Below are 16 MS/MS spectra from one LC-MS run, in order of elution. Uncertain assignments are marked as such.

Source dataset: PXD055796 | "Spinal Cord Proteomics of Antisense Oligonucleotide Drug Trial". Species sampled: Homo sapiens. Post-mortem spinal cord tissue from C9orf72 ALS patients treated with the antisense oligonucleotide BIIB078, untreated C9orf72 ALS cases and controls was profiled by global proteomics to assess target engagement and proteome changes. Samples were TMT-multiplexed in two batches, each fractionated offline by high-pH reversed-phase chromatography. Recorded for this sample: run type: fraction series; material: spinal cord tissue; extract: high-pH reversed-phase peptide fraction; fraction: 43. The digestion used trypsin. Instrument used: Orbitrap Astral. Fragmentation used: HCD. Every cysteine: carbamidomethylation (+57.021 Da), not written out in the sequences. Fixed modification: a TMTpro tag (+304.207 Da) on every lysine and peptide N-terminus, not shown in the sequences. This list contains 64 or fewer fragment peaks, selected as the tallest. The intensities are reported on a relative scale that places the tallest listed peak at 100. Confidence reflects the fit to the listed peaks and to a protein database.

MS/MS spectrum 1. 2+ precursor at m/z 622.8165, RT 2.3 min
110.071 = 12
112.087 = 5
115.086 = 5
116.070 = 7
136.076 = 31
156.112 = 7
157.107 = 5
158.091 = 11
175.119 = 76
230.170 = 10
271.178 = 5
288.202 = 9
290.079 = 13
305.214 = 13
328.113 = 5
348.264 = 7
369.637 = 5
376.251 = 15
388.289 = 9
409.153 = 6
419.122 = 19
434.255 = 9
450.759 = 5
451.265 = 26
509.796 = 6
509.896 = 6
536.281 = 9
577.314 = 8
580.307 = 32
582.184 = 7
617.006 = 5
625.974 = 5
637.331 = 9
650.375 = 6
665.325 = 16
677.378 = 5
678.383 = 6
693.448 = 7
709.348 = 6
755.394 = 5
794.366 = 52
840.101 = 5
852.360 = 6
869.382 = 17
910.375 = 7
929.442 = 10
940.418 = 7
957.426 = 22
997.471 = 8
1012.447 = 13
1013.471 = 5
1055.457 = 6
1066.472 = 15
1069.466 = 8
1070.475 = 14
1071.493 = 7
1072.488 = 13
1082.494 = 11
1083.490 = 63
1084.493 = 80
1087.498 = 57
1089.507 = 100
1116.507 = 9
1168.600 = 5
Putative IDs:
1. ACEEYLR: near certain, 99%
Bond coverage: 6 of 6
Protein: Maestro heat-like repeat-containing protein family member 1 (MROH1, Q8NDA8)
Annotated peaks: imm R-NH3 (112.087) | imm Y (136.076) | y1-H2O+ (157.107) | y1-NH3+ (158.091) | y1+ (175.119) | y2-NH3+ (271.178) | y2+ (288.202) | cleaved tag (305.214) | b1+ (376.251) | int CEE (419.122) | y3+ (451.265) | b2+ (536.281) | y4+ (580.307) | int CEEY (582.184) | a3+ (637.331) | b3+ (665.325) | y5+ (709.348) | b4+ (794.366) | y6-NH3+ (852.360) | y6+ (869.382) | b5+ (957.426)

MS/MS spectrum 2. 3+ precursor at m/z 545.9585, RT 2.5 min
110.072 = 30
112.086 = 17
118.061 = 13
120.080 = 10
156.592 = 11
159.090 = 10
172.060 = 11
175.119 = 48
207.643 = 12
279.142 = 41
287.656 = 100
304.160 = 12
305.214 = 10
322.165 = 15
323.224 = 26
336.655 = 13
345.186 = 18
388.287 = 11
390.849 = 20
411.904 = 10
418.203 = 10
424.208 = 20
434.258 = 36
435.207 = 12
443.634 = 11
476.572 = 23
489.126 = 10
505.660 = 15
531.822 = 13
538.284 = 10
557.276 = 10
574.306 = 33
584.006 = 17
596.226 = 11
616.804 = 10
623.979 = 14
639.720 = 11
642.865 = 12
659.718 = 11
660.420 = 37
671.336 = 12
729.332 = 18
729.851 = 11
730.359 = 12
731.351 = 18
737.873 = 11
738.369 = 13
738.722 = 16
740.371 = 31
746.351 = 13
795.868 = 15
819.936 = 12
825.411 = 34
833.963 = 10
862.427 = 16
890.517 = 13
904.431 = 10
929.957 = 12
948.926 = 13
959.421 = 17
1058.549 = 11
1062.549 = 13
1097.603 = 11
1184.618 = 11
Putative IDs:
1. ELLETGDNRER: near certain, 99%
Bond coverage: 7 of 10
Protein: Proenkephalin-A (PENK, P01210)
Annotated peaks: imm R-NH3 (112.086) | y1+ (175.119) | y4-NH3++ (279.142) | y4++ (287.656) | y2+ (304.160) | cleaved tag (305.214) | y5-NH3++ (336.655) | y7++ (424.208) | b1+ (434.258) | y4-NH3+ (557.276) | y4+ (574.306) | b3+ (660.420) | y6-NH3+ (729.332) | y6+ (746.351) | b5+ (890.517) | y8-NH3+ (959.421) | b7+ (1062.549) | y10-H2O+ (1184.618)

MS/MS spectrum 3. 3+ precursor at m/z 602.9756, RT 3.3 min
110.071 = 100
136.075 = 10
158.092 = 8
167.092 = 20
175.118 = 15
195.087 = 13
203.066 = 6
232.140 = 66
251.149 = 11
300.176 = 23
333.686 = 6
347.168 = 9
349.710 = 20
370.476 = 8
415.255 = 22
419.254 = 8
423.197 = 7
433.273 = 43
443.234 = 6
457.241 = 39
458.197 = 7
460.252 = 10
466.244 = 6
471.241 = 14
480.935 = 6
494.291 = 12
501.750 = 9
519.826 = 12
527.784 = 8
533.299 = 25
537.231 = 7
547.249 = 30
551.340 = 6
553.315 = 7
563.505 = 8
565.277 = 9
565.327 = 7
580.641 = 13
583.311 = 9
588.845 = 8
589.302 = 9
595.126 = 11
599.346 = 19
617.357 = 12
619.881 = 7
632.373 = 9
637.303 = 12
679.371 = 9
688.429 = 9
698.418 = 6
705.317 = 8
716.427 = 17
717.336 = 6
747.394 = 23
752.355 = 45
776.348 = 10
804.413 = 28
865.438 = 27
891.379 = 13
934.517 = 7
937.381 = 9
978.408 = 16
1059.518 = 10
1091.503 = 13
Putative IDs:
1. QPSVISDASAAEGDR: near certain, 98%
Bond coverage: 10 of 14
Protein: Kazrin (KAZN, Q674X7)
Annotated peaks: y1-NH3+ (158.092) | y1+ (175.118) | y3+ (347.168) | b1+ (433.273) | y4-H2O+ (458.197) | y5+ (547.249) | b3-H2O+ (599.346) | b3+ (617.357) | a4+ (688.429) | b4-H2O+ (698.418) | y7+ (705.317) | b4+ (716.427) | y8+ (776.348) | y9+ (891.379) | y10+ (978.408) | y11+ (1091.503)

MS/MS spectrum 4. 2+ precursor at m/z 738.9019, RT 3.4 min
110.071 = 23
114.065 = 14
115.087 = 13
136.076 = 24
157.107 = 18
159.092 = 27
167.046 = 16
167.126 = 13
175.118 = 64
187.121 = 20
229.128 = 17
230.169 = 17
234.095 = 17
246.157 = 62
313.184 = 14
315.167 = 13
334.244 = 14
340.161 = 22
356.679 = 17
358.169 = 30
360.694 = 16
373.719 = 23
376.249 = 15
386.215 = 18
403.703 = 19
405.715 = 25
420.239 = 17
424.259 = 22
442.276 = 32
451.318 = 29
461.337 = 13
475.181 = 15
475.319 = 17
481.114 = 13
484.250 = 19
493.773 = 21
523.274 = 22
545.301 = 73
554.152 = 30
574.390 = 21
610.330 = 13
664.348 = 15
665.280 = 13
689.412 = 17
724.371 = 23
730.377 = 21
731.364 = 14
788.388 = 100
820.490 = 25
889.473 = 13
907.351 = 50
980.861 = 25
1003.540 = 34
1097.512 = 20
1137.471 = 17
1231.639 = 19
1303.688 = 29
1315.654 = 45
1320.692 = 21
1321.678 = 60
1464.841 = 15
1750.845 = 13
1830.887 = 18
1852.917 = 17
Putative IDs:
1. GLVDGGEAVEAR: near certain, 99%
Bond coverage: 8 of 11
Protein: Cingulin (CGN, Q9P2M7)
Annotated peaks: y1-H2O+ (157.107) | y1+ (175.118) | y2-NH3+ (229.128) | y2+ (246.157) | a1+ (334.244) | y3-NH3+ (358.169) | b2+ (475.319) | y5+ (545.301) | b3+ (574.390) | b4+ (689.412) | prec-NH3++ (730.377) | y7+ (731.364) | y8+ (788.388) | b8+ (1003.540) | b10+ (1231.639)

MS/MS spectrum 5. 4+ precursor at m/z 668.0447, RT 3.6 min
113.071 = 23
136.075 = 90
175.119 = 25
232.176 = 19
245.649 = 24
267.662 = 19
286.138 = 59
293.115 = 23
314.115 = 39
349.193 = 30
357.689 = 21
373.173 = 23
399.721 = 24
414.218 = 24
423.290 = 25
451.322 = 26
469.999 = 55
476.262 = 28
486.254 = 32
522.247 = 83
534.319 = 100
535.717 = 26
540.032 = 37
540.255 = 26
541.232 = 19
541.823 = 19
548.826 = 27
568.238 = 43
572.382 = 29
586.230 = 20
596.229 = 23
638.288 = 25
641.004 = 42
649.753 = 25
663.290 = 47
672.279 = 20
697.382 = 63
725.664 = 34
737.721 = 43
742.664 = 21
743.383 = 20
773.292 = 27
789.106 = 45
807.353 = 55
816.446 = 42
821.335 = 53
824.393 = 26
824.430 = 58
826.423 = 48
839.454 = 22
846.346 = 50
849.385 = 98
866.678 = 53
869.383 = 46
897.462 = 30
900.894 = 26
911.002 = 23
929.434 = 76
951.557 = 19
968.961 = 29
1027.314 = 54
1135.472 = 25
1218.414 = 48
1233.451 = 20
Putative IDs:
1. TQYEAMASSNM[+15.9949]HEAEEW[+15.9949]YR: very likely, 85%
2. TQYEAM[+15.9949]ASSNMHEAEEW[+15.9949]YR: long shot, 10%
The peaks do not settle the modification site.
Bond coverage: 9 of 18
Protein: Glial fibrillary acidic protein (GFAP, P14136)
Annotated peaks (top candidate): imm Y (136.075) | y1+ (175.119) | y3-H2O+ (522.247) | b2+ (534.319) | y3+ (540.255) | y8++ (568.238) | b3+ (697.382) | y13++ (821.335) | b4+ (826.423) | y6+ (869.383) | b5+ (897.462) | b13++ (900.894) | y8+ (1135.472)

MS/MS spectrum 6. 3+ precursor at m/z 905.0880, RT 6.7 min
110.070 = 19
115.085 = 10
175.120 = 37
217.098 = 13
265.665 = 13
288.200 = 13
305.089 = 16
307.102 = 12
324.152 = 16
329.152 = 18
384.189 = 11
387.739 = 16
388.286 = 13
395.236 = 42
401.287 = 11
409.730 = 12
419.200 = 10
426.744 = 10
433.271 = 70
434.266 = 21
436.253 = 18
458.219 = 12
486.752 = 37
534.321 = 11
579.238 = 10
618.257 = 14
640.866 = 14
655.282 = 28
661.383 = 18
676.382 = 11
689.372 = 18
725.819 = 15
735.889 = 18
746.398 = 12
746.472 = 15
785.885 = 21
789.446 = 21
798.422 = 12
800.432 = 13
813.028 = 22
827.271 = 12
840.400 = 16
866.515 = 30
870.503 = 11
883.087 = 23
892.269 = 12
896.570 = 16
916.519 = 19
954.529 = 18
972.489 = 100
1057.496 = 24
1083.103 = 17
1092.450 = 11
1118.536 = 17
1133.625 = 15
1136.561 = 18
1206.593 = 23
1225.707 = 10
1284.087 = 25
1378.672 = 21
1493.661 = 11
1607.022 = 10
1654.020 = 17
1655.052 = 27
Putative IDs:
1. GAPEGTVCGSDGADYPGECQLLR: very likely, 90%
Bond coverage: 9 of 22
Protein: Agrin (AGRN, O00468)
Annotated peaks: y1+ (175.120) | y2+ (288.200) | int CGS (305.089) | y3+ (401.287) | b2+ (433.271) | y8++ (486.752) | y5+ (689.372) | b7+ (916.519) | y8+ (972.489) | y20++ (1092.450) | y9-NH3+ (1118.536) | y13+ (1493.661)

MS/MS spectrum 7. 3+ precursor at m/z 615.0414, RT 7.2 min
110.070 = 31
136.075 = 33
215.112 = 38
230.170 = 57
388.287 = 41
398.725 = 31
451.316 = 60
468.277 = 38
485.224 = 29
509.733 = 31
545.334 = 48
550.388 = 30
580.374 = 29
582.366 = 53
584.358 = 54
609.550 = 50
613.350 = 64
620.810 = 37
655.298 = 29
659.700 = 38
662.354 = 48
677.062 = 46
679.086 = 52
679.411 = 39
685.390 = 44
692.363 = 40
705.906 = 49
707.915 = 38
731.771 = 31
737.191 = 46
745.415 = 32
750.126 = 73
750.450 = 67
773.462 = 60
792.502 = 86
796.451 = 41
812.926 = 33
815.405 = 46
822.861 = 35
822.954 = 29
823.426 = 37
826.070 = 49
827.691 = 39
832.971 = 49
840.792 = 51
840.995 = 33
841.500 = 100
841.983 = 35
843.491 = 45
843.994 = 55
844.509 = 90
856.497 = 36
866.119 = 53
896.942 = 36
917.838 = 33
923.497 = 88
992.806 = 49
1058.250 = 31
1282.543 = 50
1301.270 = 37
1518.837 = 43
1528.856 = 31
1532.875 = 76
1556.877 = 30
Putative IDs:
1. YLQSVRPLMK: very likely, 90%
Bond coverage: 5 of 9
Protein: Carnitine O-palmitoyltransferase 1, liver isoform (CPT1A, P50416)
Annotated peaks: imm Y (136.075) | y1+ (451.316) | b1+ (468.277) | y2+ (582.366) | y9-H2O++ (679.411) | y4+ (792.502) | b4+ (796.451)

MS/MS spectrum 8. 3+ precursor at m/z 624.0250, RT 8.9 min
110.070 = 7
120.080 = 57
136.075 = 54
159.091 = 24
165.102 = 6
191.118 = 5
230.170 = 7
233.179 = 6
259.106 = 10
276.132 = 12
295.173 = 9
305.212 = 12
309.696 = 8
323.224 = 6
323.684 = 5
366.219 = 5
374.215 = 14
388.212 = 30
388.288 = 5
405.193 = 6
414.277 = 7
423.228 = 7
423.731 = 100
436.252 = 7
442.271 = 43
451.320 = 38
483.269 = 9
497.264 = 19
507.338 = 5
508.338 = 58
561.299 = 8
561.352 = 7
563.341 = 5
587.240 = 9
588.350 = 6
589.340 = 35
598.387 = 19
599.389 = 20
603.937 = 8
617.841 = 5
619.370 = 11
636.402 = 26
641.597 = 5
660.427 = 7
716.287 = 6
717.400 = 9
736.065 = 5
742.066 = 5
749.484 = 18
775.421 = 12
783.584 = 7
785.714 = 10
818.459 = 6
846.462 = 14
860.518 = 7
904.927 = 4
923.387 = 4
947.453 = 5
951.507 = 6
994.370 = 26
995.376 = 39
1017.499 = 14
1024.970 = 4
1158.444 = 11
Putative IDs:
1. HFWAFQLQGK: near certain, 99%
Bond coverage: 9 of 9
Protein: 5-phosphohydroxy-L-lysine phospho-lyase (PHYKPL, Q8IUZ5)
Annotated peaks: imm H (110.070) | imm F (120.080) | imm W (159.091) | int FQ (276.132) | b2++ (295.173) | cleaved tag (305.212) | b3++ (388.212) | int FWA (405.193) | a1+ (414.277) | b4++ (423.731) | b1+ (442.271) | y1+ (451.320) | b5++ (497.264) | y2+ (508.338) | b6++ (561.299) | a2+ (561.352) | b2+ (589.340) | b7++ (617.841) | y3-NH3+ (619.370) | y3+ (636.402) | y4+ (749.484) | b3+ (775.421) | a4+ (818.459) | b4+ (846.462) | y5-NH3+ (860.518)

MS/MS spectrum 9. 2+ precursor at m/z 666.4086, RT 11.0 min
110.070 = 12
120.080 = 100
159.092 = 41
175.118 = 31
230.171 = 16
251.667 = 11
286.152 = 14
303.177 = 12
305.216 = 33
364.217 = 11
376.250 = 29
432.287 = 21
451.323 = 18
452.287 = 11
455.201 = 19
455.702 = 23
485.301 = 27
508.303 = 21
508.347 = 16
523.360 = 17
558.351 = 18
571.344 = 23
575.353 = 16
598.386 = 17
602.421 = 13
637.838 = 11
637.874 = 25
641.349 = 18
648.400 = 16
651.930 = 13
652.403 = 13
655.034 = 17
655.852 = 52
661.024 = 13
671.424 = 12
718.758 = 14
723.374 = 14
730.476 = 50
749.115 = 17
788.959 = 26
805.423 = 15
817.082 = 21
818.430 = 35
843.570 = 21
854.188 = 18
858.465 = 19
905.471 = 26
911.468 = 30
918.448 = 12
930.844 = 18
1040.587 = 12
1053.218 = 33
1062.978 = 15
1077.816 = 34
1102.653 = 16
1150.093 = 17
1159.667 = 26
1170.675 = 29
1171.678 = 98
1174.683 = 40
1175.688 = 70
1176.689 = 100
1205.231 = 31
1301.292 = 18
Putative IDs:
1. ALLQLWQR: very likely, 90%
Bond coverage: 6 of 7
Protein: Nesprin-1 (SYNE1, Q8NF91)
Annotated peaks: imm W (159.092) | y1+ (175.118) | y2-NH3+ (286.152) | y2+ (303.177) | b1+ (376.250) | b3+ (602.421) | b4+ (730.476) | b5+ (843.570)

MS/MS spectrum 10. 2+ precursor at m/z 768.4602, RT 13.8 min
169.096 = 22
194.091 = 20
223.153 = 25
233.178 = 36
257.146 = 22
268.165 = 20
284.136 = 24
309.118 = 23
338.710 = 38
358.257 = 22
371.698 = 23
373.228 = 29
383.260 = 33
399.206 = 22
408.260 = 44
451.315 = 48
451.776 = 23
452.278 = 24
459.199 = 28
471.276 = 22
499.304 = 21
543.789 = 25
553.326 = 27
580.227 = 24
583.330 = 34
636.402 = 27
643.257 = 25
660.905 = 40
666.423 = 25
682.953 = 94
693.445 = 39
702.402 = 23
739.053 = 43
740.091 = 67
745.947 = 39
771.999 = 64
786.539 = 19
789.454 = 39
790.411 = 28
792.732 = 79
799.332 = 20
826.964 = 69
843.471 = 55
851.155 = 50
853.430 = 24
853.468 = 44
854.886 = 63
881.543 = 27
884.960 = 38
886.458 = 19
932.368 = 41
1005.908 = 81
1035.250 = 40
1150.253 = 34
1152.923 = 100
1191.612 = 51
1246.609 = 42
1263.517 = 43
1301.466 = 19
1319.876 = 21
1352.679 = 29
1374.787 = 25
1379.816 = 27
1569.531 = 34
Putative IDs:
1. MFFLIEK: likely, 75%
2. something unlisted: long shot, 25%
Annotated peaks: a1+ (408.260) | y1+ (451.315) | b2+ (583.330) | y3+ (693.445) | a3+ (702.402) | b4+ (843.471)

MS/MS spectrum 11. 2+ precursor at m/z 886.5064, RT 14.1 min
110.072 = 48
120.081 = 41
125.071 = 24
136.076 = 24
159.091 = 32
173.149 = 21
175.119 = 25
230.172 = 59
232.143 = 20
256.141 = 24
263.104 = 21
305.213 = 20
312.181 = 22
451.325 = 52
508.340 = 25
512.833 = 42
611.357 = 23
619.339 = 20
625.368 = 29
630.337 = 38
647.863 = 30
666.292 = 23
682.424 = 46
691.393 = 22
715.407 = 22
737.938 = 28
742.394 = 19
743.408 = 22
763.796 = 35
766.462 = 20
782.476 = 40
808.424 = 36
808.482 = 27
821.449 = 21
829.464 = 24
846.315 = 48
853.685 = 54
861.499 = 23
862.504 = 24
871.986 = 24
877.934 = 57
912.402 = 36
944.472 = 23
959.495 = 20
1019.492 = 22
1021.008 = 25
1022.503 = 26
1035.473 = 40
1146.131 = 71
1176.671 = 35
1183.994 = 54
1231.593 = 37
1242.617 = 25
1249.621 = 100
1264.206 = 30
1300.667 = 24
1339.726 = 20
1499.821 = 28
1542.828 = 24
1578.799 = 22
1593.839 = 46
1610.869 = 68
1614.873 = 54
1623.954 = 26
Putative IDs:
1. AGYFFSIPPSIIR: very likely, 90%
Bond coverage: 5 of 12
Protein: Deoxyribonuclease TATDN3 (TATDN3, Q17R31)
Annotated peaks: imm F (120.081) | imm Y (136.076) | y1+ (175.119) | cleaved tag (305.213) | y6+ (682.424) | a4+ (715.407) | b4+ (743.408) | b6-H2O+ (959.495) | y10+ (1176.671) | y11+ (1339.726)

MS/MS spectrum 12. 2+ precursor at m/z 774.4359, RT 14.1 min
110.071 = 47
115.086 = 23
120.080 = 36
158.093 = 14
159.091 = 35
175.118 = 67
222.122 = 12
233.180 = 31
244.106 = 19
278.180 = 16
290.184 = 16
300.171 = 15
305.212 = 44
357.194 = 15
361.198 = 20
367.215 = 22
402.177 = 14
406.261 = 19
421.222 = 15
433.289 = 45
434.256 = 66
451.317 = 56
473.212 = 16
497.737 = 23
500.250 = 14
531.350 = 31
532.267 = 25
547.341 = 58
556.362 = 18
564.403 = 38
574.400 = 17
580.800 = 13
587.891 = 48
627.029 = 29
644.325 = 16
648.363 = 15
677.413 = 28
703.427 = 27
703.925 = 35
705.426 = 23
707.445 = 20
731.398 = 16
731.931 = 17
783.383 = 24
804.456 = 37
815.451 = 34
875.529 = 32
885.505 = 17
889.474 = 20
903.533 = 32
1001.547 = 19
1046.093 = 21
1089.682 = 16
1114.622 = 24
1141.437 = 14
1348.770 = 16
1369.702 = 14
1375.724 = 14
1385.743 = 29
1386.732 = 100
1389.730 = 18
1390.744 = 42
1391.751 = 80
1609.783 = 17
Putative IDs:
1. ELWAVLNGWR: near certain, 99%
Bond coverage: 8 of 9
Protein: Sorcin (SRI, P30626)
Annotated peaks: y1-NH3+ (158.093) | imm W (159.091) | y1+ (175.118) | cleaved tag (305.212) | int WAV (357.194) | y2+ (361.198) | a1+ (406.261) | b1+ (434.256) | y4+ (532.267) | b2+ (547.341) | a3+ (705.426) | b4+ (804.456) | y7+ (815.451) | a5+ (875.529) | b5-H2O+ (885.505) | b5+ (903.533) | y8+ (1001.547) | y9+ (1114.622)

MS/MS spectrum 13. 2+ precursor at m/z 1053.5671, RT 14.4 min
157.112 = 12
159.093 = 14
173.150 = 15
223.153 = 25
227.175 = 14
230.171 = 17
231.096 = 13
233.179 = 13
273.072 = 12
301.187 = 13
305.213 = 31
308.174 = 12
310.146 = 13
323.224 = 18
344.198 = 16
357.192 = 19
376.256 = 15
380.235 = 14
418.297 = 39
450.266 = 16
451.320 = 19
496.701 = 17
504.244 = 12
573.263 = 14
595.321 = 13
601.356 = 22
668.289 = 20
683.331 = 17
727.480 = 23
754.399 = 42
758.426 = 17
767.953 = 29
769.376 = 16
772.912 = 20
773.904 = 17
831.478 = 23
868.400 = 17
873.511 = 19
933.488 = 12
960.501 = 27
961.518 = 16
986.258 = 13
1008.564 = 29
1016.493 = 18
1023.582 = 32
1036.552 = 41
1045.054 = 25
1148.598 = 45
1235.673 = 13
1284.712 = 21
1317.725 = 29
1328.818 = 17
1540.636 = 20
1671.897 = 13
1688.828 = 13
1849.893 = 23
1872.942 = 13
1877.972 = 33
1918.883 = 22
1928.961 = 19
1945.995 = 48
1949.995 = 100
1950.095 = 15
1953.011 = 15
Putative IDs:
1. LGNGVQCLAMGWGLLGR: very likely, 90%
Bond coverage: 4 of 16
Protein: Neutrophil elastase (ELANE, P08246)
Annotated peaks: imm W (159.093) | cleaved tag (305.213) | b1+ (418.297) | y7+ (758.426) | b6+ (873.511) | y9+ (960.501) | prec-NH3++ (1045.054) | y16+ (1688.828)

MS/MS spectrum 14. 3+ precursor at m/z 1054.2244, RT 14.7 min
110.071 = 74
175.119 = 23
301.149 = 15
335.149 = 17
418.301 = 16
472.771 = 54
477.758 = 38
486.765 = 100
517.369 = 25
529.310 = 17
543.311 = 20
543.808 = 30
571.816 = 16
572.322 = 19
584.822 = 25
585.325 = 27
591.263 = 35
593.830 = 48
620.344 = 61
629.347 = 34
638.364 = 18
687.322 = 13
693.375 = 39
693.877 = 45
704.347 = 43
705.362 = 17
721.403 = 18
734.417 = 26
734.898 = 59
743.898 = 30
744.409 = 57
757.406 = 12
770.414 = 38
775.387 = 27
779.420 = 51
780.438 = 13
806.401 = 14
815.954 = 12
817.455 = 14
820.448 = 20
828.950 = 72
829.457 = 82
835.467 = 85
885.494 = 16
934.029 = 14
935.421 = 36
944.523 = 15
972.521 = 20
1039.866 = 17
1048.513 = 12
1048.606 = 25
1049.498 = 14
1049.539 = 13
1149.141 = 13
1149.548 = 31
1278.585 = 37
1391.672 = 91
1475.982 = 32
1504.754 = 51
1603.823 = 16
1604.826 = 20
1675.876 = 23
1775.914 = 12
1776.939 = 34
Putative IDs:
1. IVGCTHITAQTAVLIETLCALGAQCR: near certain, 99%
Bond coverage: 22 of 25
Protein: S-adenosylhomocysteine hydrolase-like protein 1 (AHCYL1, O43865)
Annotated peaks: imm H (110.071) | y1+ (175.119) | int TAQ (301.149) | y2+ (335.149) | b1+ (418.301) | b6-H2O++ (477.758) | b6++ (486.765) | b2+ (517.369) | b7++ (543.311) | b8-H2O++ (584.822) | b8-H2O++ isotope (585.325) | y5+ (591.263) | b8++ (593.830) | b9-H2O++ (620.344) | b9++ (629.347) | y6-NH3+ (687.322) | b10++ (693.375) | b10++ isotope (693.877) | y6+ (704.347) | b4+ (734.417) | b11-H2O++ (734.898) | b11++ (743.898) | b12-H2O++ (770.414) | y7+ (775.387) | b12++ (779.420) | b5-H2O+ (817.455) | b13-NH3++ (820.448) | b13++ (828.950) | b13++ isotope (829.457) | b5+ (835.467) | b14++ (885.494) | y8+ (935.421) | a6+ (944.523) | b6+ (972.521) | y9+ (1048.513) | y10+ (1149.548) | y11+ (1278.585) | y12+ (1391.672) | y13+ (1504.754) | y14+ (1603.823) | y14+ isotope (1604.826) | y16+ (1775.914)

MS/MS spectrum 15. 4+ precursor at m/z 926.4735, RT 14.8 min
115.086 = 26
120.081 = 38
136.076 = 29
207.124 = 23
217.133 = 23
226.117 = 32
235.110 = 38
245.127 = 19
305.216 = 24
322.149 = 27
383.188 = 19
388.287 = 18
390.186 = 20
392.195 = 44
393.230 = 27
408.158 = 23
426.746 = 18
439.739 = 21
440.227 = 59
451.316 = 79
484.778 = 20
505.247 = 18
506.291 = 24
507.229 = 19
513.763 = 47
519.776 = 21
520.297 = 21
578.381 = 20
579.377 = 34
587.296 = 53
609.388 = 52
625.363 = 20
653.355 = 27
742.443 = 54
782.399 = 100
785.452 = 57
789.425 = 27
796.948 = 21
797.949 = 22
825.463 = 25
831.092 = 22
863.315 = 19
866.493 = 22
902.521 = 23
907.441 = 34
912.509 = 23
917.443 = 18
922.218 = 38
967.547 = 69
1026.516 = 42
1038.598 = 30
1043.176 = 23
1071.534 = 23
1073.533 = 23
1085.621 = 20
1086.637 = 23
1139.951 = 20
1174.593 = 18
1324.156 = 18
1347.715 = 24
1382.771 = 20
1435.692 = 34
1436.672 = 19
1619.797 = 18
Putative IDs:
1. SNFEPFFMMIATPAPHSPWTAAPQYQK: very likely, 90%
Bond coverage: 11 of 26
Protein: N-acetylglucosamine-6-sulfatase (GNS, P15586)
Annotated peaks: imm F (120.081) | imm Y (136.076) | cleaved tag (305.216) | int PHS (322.149) | int PFF (392.195) | y1+ (451.316) | b2+ (506.291) | y2+ (579.377) | int PAPHSP (587.296) | a3+ (625.363) | b3+ (653.355) | y3+ (742.443) | b4+ (782.399) | prec-NH3++++ (922.218) | y5+ (967.547) | b6+ (1026.516) | y6+ (1038.598) | b21-H2O++ (1324.156) | b9+ (1435.692) | b11+ (1619.797)

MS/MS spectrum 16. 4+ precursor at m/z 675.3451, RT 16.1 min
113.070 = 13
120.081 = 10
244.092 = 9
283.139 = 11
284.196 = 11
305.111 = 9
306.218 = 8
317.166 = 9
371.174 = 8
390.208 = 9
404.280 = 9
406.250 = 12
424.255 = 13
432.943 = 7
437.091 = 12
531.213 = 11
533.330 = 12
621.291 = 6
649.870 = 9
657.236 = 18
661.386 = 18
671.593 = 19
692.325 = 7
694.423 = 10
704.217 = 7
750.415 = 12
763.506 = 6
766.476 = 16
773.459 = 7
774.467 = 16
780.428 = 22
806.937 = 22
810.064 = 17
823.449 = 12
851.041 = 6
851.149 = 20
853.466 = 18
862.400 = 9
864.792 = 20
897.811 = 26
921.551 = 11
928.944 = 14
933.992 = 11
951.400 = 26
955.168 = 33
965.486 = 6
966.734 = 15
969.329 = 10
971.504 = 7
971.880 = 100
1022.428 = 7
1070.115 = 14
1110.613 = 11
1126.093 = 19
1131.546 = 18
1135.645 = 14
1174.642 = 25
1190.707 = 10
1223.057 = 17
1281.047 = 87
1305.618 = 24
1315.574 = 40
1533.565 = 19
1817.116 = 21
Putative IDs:
1. VEQLFQVMNGILAQDSACSQR: very likely, 90%
Bond coverage: 9 of 20
Protein: DNA-dependent protein kinase catalytic subunit (PRKDC, P78527)
Annotated peaks: imm F (120.081) | y3+ (390.208) | b1+ (404.280) | b2+ (533.330) | b3+ (661.386) | b4+ (774.467) | b5+ (921.551) | y8+ (951.400) | y9+ (1022.428) | y12+ (1305.618)